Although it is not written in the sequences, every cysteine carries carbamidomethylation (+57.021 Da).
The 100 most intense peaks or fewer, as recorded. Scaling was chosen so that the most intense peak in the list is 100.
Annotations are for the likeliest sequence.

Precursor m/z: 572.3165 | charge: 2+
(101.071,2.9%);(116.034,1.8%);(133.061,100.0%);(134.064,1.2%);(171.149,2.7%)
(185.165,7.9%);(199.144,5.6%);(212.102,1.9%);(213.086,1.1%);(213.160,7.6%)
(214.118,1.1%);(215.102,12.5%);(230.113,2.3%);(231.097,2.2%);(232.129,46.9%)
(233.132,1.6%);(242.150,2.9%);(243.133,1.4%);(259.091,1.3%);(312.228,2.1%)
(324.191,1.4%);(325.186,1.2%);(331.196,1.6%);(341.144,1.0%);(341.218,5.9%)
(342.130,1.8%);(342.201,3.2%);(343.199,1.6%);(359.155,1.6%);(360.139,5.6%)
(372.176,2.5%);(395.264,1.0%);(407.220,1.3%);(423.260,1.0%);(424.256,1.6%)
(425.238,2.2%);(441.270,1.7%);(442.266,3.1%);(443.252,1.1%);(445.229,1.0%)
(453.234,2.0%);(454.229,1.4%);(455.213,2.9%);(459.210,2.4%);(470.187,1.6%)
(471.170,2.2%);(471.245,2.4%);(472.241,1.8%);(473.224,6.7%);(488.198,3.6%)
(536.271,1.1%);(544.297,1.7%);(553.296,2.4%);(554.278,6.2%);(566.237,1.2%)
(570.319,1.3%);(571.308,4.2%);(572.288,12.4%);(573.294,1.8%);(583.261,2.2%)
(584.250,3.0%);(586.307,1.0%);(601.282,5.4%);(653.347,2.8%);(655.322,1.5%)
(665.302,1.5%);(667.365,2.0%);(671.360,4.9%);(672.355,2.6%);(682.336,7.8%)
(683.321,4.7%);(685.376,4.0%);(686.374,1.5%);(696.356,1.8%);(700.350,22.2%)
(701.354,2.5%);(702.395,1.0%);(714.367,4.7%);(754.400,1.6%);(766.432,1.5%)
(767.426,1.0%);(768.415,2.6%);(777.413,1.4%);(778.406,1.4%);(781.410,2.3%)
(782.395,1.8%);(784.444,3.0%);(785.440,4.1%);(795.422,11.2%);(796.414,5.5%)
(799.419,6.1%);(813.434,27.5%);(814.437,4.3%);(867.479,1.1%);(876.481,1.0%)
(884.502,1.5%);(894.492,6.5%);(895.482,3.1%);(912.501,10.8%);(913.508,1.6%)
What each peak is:
133.06 → y1+
232.13 → y2+
331.20 → y3+
213.16 → b2+
341.22 → b3+
442.27 → b4+
700.35 → b6+
813.43 → b7+
912.50 → b8+
116.03 → y1-NH3+
214.12 → y2-H2O+
215.10 → y2-NH3+
324.19 → b3-NH3+
424.26 → b4-H2O+
425.24 → b4-NH3+
553.30 → b5-H2O+
554.28 → b5-NH3+
682.34 → b6-H2O+
683.32 → b6-NH3+
795.42 → b7-H2O+
796.41 → b7-NH3+
894.49 → b8-H2O+
895.48 → b8-NH3+
185.17 → a2+
672.36 → a6+
785.44 → a7+
884.50 → a8+
171.15 → int(VV-CO)
199.14 → int(VV)
212.10 → int(QT-H2O)
213.09 → int(TE-H2O)
230.11 → int(QT)
231.10 → int(TE)
242.15 → int(LQ)
243.13 → int(EL)
259.09 → int(EE)
312.23 → int(LVV)
325.19 → int(LQT-H2O)
341.14 → int(QTE-H2O)
342.13 → int(TEE-H2O)
342.20 → int(ELV)
343.20 → int(LQT)
359.16 → int(QTE)
360.14 → int(TEE)
372.18 → int(EEL)
441.27 → int(ELVV)
471.25 → int(EELV)
472.24 → int(LQTE)
473.22 → int(TEEL)
488.20 → int(QTEE)
101.07 → Q immonium
134.06 → y1+ 13C
233.13 → y2+ 13C
701.35 → b6+ 13C
814.44 → b7+ 13C
913.51 → b8+ 13C
Candidate: VLQTEELVVN
Match confidence: 0.99
Could also be: nothing close
Modifications: none
Formula: C50H86N12O18
Mass error: +0.1 ppm
Matched intensity: 79%
Bond coverage: 7 of 9
Source protein: Semenogelin-2 (SEMG2, Q02383)
Residues: 195-204
Organism: Homo sapiens
Cleavage: one end was not made by the enzyme

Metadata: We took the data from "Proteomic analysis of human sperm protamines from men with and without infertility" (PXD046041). Origin (species): Homo sapiens. The study assesses protamine isoforms and post-translational modifications in human sperm to find how they differ in infertile men with reduced sperm motility or low sperm count. Sperm from fertile normozoospermic men, infertile asthenozoospermic men and infertile oligoasthenoteratozoospermic men were analysed by top-down and bottom-up LC-MS. These bottom-up runs digest gel-isolated protamine bands with trypsin, chymotrypsin or elastase. Sample conditions: material: sperm; extract: acid-extracted protamines, gel bands of protamine 1 and 2. Proteins were proteolysed with chymotrypsin. Run on Orbitrap Fusion Lumos.